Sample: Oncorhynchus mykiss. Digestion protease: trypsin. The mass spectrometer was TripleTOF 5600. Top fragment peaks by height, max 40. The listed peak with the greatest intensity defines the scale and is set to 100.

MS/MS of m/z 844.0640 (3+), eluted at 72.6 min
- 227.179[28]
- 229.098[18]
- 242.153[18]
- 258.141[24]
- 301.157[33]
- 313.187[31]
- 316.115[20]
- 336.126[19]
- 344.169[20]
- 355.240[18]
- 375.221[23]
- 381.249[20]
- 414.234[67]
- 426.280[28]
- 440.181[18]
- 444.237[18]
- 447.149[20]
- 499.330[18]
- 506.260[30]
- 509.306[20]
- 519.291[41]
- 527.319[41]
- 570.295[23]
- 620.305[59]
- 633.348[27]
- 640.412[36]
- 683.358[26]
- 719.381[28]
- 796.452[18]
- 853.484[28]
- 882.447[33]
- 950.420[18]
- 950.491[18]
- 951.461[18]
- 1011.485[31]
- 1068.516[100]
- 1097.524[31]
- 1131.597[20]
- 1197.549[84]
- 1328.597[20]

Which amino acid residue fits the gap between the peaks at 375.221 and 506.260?
A difference of 131.039 is observed; it matches methionine (M), residue mass 131.040.

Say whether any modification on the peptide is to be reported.
No, none to report.

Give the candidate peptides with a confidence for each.
#1 ILQAAGEIGYDAMEGEYVNMVEK - near certain

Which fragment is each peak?
y(3) 375.221
y(4) 506.260
y(5) 620.305
y(6) 719.381
y(7) 882.447
y(8) 1011.485
y(9) 1068.516
y(10) 1197.549
y(11) 1328.597
b(2) 227.179
b(3) 355.240
b(4) 426.280
b(8) 796.452
b(9) 853.484
b(11) 1131.597
y(2)-H2O 258.141
int. LQ 242.153
int. LQA 313.187
int. EGE 316.115

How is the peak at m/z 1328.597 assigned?
Ion: y(11). m/z: 1328.597. Corresponds to the last 11 residues (MEGEYVNMVEK), charge 1+.

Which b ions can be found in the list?
b2, b3, b4, b8, b9 and b11.

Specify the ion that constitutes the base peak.
m/z 1068.516: y(9), the last 9 residues (GEYVNMVEK), charge 1+.

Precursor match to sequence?
Taking 844.0662 as the calculated m/z, the error equals -2.6 ppm.